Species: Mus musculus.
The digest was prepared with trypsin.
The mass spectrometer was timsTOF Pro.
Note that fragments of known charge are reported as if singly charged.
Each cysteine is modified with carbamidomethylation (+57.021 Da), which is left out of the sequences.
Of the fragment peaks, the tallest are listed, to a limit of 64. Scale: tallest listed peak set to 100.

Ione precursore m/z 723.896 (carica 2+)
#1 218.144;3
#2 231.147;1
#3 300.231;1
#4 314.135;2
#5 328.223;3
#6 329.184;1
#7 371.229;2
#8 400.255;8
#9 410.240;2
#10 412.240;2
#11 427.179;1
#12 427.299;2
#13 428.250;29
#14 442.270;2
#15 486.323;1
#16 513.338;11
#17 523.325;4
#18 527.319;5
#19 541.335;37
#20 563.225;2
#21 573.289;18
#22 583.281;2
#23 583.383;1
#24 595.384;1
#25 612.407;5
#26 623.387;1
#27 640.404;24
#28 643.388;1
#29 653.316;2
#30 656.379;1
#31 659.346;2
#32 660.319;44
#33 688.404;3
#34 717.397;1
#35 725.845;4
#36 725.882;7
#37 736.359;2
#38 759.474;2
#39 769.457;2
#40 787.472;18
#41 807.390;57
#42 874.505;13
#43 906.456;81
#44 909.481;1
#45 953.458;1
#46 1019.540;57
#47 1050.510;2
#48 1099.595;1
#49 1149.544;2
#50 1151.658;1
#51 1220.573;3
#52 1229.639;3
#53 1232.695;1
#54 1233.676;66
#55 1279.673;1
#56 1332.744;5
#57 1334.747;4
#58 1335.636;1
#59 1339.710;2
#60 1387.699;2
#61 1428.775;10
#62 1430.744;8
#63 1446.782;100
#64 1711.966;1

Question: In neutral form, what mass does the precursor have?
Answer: Using (m/z − 1.00728) × 2, the mass is 1445.777 Da.

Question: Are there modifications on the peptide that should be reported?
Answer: Yes, specifically hydroxyisobutyrylation on K4.

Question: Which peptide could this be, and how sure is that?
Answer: GGVK(+86.04)IVFSPEEAK
Estimated confidence: 0.90
Close rivals: none found

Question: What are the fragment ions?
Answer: {"300.231": "internal K(+86.04)I-28", "314.135": "internal SPE", "328.223": "internal K(+86.04)I", "329.184": "y3-18", "371.229": "internal GVK(+86.04)", "400.255": "a4", "410.240": "b4-18", "428.250": "b4", "513.338": "a5", "523.325": "b5-18", "541.335": "b5", "573.289": "y5", "612.407": "a6", "640.404": "b6", "660.319": "y6", "759.474": "a7", "769.457": "b7-18", "787.472": "b7", "807.390": "y7", "874.505": "b8", "906.456": "y8", "1019.540": "y9", "1229.639": "b11", "1233.676": "y10", "1332.744": "y11", "1446.782": "precursor"}

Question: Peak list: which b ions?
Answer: b4, b5, b6, b7, b8 and b11.

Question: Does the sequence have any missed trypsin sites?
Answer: None were missed.